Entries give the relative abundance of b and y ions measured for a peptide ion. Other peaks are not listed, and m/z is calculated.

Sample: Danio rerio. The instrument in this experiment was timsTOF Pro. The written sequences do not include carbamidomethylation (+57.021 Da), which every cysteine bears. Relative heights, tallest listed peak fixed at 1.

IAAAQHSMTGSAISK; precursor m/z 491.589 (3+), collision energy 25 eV
1. 234.145=0.092 "y(2)"
2. 256.166=0.183 "b(3)"
3. 340.180=0.489 "b(7)++"
4. 347.229=0.412 "y(3)"
5. 405.700=0.328 "b(8)++"
6. 418.266=0.275 "y(4)"
7. 505.298=0.427 "y(5)"
8. 509.753=0.687 "y(10)++"
9. 562.320=0.237 "y(6)"
10. 573.782=0.435 "y(11)++"
11. 609.301=0.427 "y(12)++"
12. 644.819=0.802 "y(13)++"
13. 663.367=0.397 "y(7)"
14. 680.338=1.000 "y(14)++"
15. 794.408=0.214 "y(8)"
16. 881.440=0.107 "y(9)"
17. 1018.499=0.298 "y(10)"
18. 1055.494=0.313 "b(11)"
19. 1126.531=0.206 "b(12)"

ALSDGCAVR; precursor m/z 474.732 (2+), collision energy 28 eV
1. 274.187=0.166 "y(2)"
2. 345.224=0.172 "y(3)"
3. 444.209=0.338 "b(5)"
4. 505.255=0.057 "y(4)"
5. 562.277=0.828 "y(5)"
6. 677.304=0.248 "y(6)"
7. 764.336=1.000 "y(7)"
8. 877.420=0.159 "y(8)"

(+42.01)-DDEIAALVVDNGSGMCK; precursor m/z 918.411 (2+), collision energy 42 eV
1. 273.072=0.165 "b(2)"
2. 307.143=0.053 "y(2)"
3. 402.114=0.564 "b(3)"
4. 438.184=0.056 "y(3)"
5. 495.205=0.008 "y(4)"
6. 515.198=0.629 "b(4)"
7. 582.237=0.062 "y(5)"
8. 586.235=1.000 "b(5)"
9. 639.259=0.041 "y(6)"
10. 657.273=0.555 "b(6)"
11. 753.302=0.073 "y(7)"
12. 770.357=0.444 "b(7)"
13. 868.329=0.014 "y(8)"
14. 869.425=0.041 "b(8)"
15. 968.494=0.015 "b(9)"
16. 1066.466=0.166 "y(10)"
17. 1179.550=0.014 "y(11)"
18. 1250.587=0.069 "y(12)"
19. 1254.585=0.007 "b(12)"
20. 1321.624=0.017 "y(13)"

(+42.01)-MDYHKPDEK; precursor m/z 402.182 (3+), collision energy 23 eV
1. 276.155=0.488 "y(2)"
2. 289.085=0.111 "b(2)"
3. 377.198=0.648 "y(6)++"
4. 391.182=0.111 "y(3)"
5. 458.730=0.241 "y(7)++"
6. 465.195=0.317 "b(7)++"
7. 488.235=1.000 "y(4)"
8. 516.243=0.839 "y(8)++"
9. 616.330=0.166 "y(5)"
10. 717.302=0.261 "b(5)"
11. 753.389=0.161 "y(6)"

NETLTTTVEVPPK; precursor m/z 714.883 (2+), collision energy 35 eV
1. 244.093=0.175 "b(2)"
2. 244.166=0.366 "y(2)"
3. 341.218=1.000 "y(3)"
4. 345.140=0.284 "b(3)"
5. 440.287=0.070 "y(4)"
6. 458.225=0.152 "b(4)"
7. 559.272=0.195 "b(5)"
8. 569.329=0.362 "y(5)"
9. 660.320=0.140 "b(6)"
10. 668.398=0.214 "y(6)"
11. 769.445=0.144 "y(7)"
12. 860.436=0.043 "b(8)"
13. 870.493=0.183 "y(8)"
14. 971.541=0.261 "y(9)"
15. 989.479=0.051 "b(9)"
16. 1084.625=0.043 "y(10)"
17. 1185.672=0.136 "y(11)"

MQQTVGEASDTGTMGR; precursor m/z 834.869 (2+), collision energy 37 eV
1. 232.140=0.571 "y(2)"
2. 260.106=0.390 "b(2)"
3. 388.165=0.636 "b(3)"
4. 464.229=0.403 "y(4)"
5. 489.213=1.000 "b(4)"
6. 521.250=0.377 "y(5)"
7. 588.281=0.857 "b(5)"
8. 622.298=0.480 "y(6)"
9. 645.302=0.130 "b(6)"
10. 737.325=0.338 "y(7)"
11. 774.345=0.624 "b(7)"
12. 824.357=0.662 "y(8)"
13. 845.382=0.428 "b(8)"
14. 895.394=0.480 "y(9)"
15. 932.414=0.130 "b(9)"
16. 1024.436=0.624 "y(10)"
17. 1081.458=0.636 "y(11)"
18. 1180.526=0.883 "y(12)"
19. 1205.510=0.117 "b(12)"
20. 1281.574=0.130 "y(13)"
21. 1409.633=0.117 "y(14)"

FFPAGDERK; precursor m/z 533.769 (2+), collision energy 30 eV
1. 303.214=0.035 "y(2)"
2. 392.197=0.250 "b(3)"
3. 432.257=0.592 "y(3)"
4. 463.234=0.165 "b(4)"
5. 547.283=0.238 "y(4)"
6. 604.305=0.354 "y(5)"
7. 675.342=0.708 "y(6)"
8. 772.395=1.000 "y(7)"
9. 919.463=0.181 "y(8)"

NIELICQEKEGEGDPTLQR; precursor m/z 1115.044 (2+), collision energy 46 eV
1. 303.178=0.477 "y(2)"
2. 357.177=0.291 "b(3)"
3. 470.261=0.651 "b(4)"
4. 583.345=0.430 "b(5)"
5. 614.362=1.000 "y(5)"
6. 729.389=0.477 "y(6)"
7. 743.376=0.244 "b(6)"
8. 786.410=0.407 "y(7)"
9. 972.474=0.512 "y(9)"
10. 1000.477=0.105 "b(8)"
11. 1101.517=0.314 "y(10)"
12. 1615.727=0.442 "b(14)"

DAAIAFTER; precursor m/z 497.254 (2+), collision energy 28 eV
1. 258.108=0.155 "b(3)"
2. 304.162=0.176 "y(2)"
3. 371.193=0.352 "b(4)"
4. 405.209=0.641 "y(3)"
5. 442.230=0.092 "b(5)"
6. 552.278=0.176 "y(4)"
7. 623.315=1.000 "y(5)"
8. 736.399=0.310 "y(6)"
9. 807.436=0.176 "y(7)"

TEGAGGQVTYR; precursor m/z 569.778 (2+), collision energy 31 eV
1. 288.119=0.612 "b(3)"
2. 338.182=1.000 "y(2)"
3. 359.156=0.343 "b(4)"
4. 439.230=0.582 "y(3)"
5. 538.298=0.313 "y(4)"
6. 666.357=0.299 "y(5)"
7. 700.326=0.776 "b(8)"
8. 723.378=0.657 "y(6)"
9. 780.400=0.373 "y(7)"
10. 801.374=0.299 "b(9)"
11. 851.437=0.328 "y(8)"
12. 908.458=0.851 "y(9)"

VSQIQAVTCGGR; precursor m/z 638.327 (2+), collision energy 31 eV
1. 289.162=0.203 "y(3)"
2. 315.166=0.339 "b(3)"
3. 428.250=0.203 "b(4)"
4. 449.193=0.355 "y(4)"
5. 550.240=0.971 "y(5)"
6. 556.309=0.083 "b(5)"
7. 627.346=0.153 "b(6)"
8. 649.309=1.000 "y(6)"
9. 720.346=0.426 "y(7)"
10. 726.414=0.050 "b(7)"
11. 827.462=0.087 "b(8)"
12. 848.404=0.673 "y(8)"
13. 961.488=0.306 "y(9)"
14. 987.493=0.240 "b(9)"
15. 1089.547=0.087 "y(10)"
16. 1101.536=0.083 "b(11)"
17. 1176.579=0.037 "y(11)"

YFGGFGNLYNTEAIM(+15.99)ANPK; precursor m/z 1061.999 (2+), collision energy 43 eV
1. 244.166=0.514 "y(2)"
2. 358.208=0.351 "y(3)"
3. 425.182=0.378 "b(4)"
4. 429.246=0.554 "y(4)"
5. 572.250=0.459 "b(5)"
6. 576.281=0.311 "y(5)"
7. 629.272=0.257 "b(6)"
8. 689.365=0.149 "y(6)"
9. 743.315=1.000 "b(7)"
10. 760.402=0.365 "y(7)"
11. 856.399=0.338 "b(8)"
12. 889.445=0.284 "y(8)"
13. 990.492=0.905 "y(9)"
14. 1019.462=0.135 "b(9)"
15. 1104.535=0.122 "y(10)"
16. 1133.505=0.378 "b(10)"
17. 1267.599=0.351 "y(11)"
18. 1494.726=0.135 "y(13)"